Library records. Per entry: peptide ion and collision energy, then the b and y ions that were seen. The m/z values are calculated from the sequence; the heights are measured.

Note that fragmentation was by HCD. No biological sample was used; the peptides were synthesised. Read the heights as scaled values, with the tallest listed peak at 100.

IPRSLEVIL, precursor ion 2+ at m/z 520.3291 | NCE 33
```
132.102  14 = y1
245.186  12 = y2
348.706  5 = b6²⁺
367.245  2 = b3
398.240  3 = b7²⁺
454.277  1 = b4
567.361  2 = b5
696.404  60 = b6
795.472  100 = b7
908.556  22 = b8
926.567  3 = y8
```

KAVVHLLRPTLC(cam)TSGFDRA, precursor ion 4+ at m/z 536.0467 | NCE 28
```
246.156  11 = y2
268.171  17 = b5²⁺
283.140  8 = y5²⁺
324.713  7 = b6²⁺
326.656  19 = y6²⁺
361.183  19 = y3
377.180  11 = y7²⁺
398.276  5 = b4
410.268  6 = b11³⁺
457.195  7 = y8²⁺
463.611  36 = b12³⁺
497.294  5 = b13³⁺
508.251  32 = y4
535.335  39 = b5
558.356  8 = b10²⁺
565.273  100 = y5
614.898  26 = b11²⁺
614.993  6 = y16³⁺
652.305  79 = y6
671.695  51 = y18³⁺
694.913  51 = b12²⁺
745.437  20 = b13²⁺
747.380  36 = y13²⁺
753.353  52 = y7
803.922  26 = y14²⁺
817.464  12 = b15²⁺
```

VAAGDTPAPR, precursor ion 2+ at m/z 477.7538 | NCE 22
```
171.113  75 = b2
175.119  3 = y1
242.150  19 = b3
272.172  5 = y2
299.171  4 = b4
392.701  24 = y8²⁺
414.198  12 = b5
428.220  17 = y9²⁺
440.262  39 = y4
515.246  12 = b6
541.309  16 = y5
656.336  13 = y6
713.358  38 = y7
784.395  100 = y8
855.432  20 = y9
```

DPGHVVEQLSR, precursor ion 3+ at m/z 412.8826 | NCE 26
```
175.119  21 = y1
213.087  6 = b2
252.150  4 = y4²⁺
253.622  4 = b5²⁺
262.151  77 = y2
303.156  6 = b6²⁺
367.677  18 = b7²⁺
375.235  100 = y3
407.167  19 = b4
431.706  7 = b8²⁺
484.270  5 = y8²⁺
503.294  68 = y4
506.236  43 = b5
512.780  18 = y9²⁺
561.307  13 = y10²⁺
605.304  30 = b6
632.336  52 = y5
731.405  15 = y6
734.347  18 = b7
830.473  13 = y7
862.405  7 = b8
```

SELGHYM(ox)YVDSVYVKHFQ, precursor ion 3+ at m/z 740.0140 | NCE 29
```
147.076  69 = y1
217.082  70 = b2
294.145  15 = y2
330.166  11 = b3
387.187  11 = b4
411.219  33 = y6²⁺
417.676  22 = b7²⁺
431.204  55 = y3
460.753  10 = y7²⁺
499.208  43 = b8²⁺
504.269  25 = y8²⁺
524.246  17 = b5
548.742  20 = b9²⁺
559.299  42 = y4
561.783  10 = y9²⁺
606.255  29 = b10²⁺
649.772  32 = b11²⁺
658.367  38 = y5
821.430  100 = y6
834.345  59 = b7
847.898  13 = y13²⁺
920.499  12 = y7
944.938  13 = y15²⁺
962.949  14 = b16²⁺
997.408  66 = b8
1001.480  12 = y16²⁺
1007.531  24 = y8
1096.477  21 = b9
1122.558  44 = y9
1211.504  21 = b10
1298.536  32 = b11
1397.604  12 = b12
```

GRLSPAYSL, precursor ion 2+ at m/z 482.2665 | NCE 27
```
132.102  33 = y1
214.130  1 = b2
219.134  100 = y2
256.153  2 = b5²⁺
291.672  4 = b6²⁺
327.214  1 = b3
373.203  19 = b7²⁺
382.197  7 = y3
414.246  10 = b4
416.719  29 = b8²⁺
453.234  1 = y4
511.299  1 = b5
550.287  3 = y5
582.336  70 = b6
637.319  1 = y6
745.399  98 = b7
832.431  30 = b8
```

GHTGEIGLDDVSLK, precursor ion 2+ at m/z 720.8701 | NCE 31
```
147.113  13 = y1
195.088  100 = b2
260.197  9 = y2
296.135  29 = b3
347.229  19 = y3
353.157  3 = b4
383.198  1 = b8²⁺
395.221  1 = y7²⁺
440.712  1 = b9²⁺
446.297  18 = y4
482.199  15 = b5
498.225  1 = b10²⁺
547.759  1 = b11²⁺
561.324  11 = y5
591.275  1 = b12²⁺
595.283  11 = b6
623.830  1 = y12²⁺
652.305  3 = b7
676.351  7 = y6
692.359  6 = y13²⁺
765.389  3 = b8
789.435  4 = y7
846.457  26 = y8
880.416  3 = b9
959.541  15 = y9
995.443  7 = b10
1088.583  4 = y10
1094.511  3 = b11
1145.605  27 = y11
1181.543  4 = b12
1246.652  37 = y12
1294.627  1 = b13
```

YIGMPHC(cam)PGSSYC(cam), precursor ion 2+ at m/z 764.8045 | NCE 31
```
179.048  100 = y1
277.155  26 = b2
334.176  52 = b3
342.112  37 = y2
670.250  40 = y6
699.328  8 = b6
830.281  20 = y7
859.359  18 = b7
967.340  4 = y8
1013.433  7 = b9
1064.392  47 = y9
1100.465  6 = b10
1187.497  13 = b11
1252.454  40 = y11
1350.561  7 = b12
```

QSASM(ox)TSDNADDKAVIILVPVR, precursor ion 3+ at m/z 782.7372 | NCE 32
```
175.119  15 = y1
186.124  1 = y3²⁺
216.098  21 = b2
274.187  1 = y2
287.135  9 = b3
371.240  53 = y3
374.167  1 = b4
470.309  43 = y4
521.202  2 = b5
554.384  5 = y10²⁺
583.393  68 = y5
611.898  3 = y11²⁺
696.477  87 = y6
704.930  1 = y13²⁺
719.791  3 = b14²⁺
761.951  11 = y14²⁺
809.561  100 = y7
819.465  9 = y15²⁺
862.981  24 = y16²⁺
908.629  48 = y8
913.505  30 = y17²⁺
979.666  42 = y9
987.022  7 = y18²⁺
1030.538  12 = y19²⁺
1066.057  9 = y20²⁺
1107.761  7 = y10
1109.573  6 = y21²⁺
1222.788  5 = y11
1337.815  6 = y12
1408.852  3 = y13
```

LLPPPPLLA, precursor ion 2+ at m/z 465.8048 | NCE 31
```
203.139  100 = y2
227.175  47 = b2
421.281  73 = b4
510.329  68 = y5
518.334  66 = b5
615.386  91 = b6
704.434  90 = y7
```

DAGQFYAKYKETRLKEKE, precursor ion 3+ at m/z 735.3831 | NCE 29
```
148.060  14 = y1
187.071  57 = b2
244.093  17 = b3
276.155  20 = y2
372.151  30 = b4
405.198  8 = y3
452.267  26 = y7²⁺
516.788  3 = y8²⁺
519.220  11 = b5
533.293  4 = y4
580.835  6 = y9²⁺
646.377  2 = y5
662.367  21 = y10²⁺
682.283  2 = b6
726.414  25 = y11²⁺
761.933  47 = y12²⁺
779.886  3 = b13²⁺
843.465  95 = y13²⁺
900.476  12 = b15²⁺
903.526  10 = y7
916.999  100 = y14²⁺
964.997  11 = b16²⁺
981.028  13 = y15²⁺
1009.539  51 = y16²⁺
1029.044  7 = b17²⁺
1032.568  10 = y8
1160.663  7 = y9
1323.727  8 = y10
```

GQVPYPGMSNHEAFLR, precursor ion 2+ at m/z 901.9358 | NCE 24
```
175.119  3 = y1
186.087  25 = b2
285.156  15 = b3
288.203  1 = y2
382.208  4 = b4
506.309  1 = y4
545.272  6 = b5
629.803  39 = y11²⁺
635.351  1 = y5
711.335  3 = y12²⁺
759.862  100 = y13²⁺
809.396  17 = y14²⁺
973.485  4 = y8
1161.547  1 = y10
1258.600  25 = y11
1421.663  3 = y12
1518.716  15 = y13
```

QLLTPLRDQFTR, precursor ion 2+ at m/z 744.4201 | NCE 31
```
175.119  51 = y1
242.150  36 = b2
276.167  5 = y2
355.234  22 = b3
423.235  4 = y3
456.282  8 = b4
516.783  11 = y8²⁺
551.294  100 = y4
567.307  7 = y9²⁺
623.849  7 = y10²⁺
666.321  11 = y5
680.391  8 = y11²⁺
822.520  4 = b7
937.547  63 = b8
1032.558  5 = y8
1065.605  3 = b9
1133.606  4 = y9
1212.674  5 = b10
1246.690  4 = y10
1313.721  11 = b11
```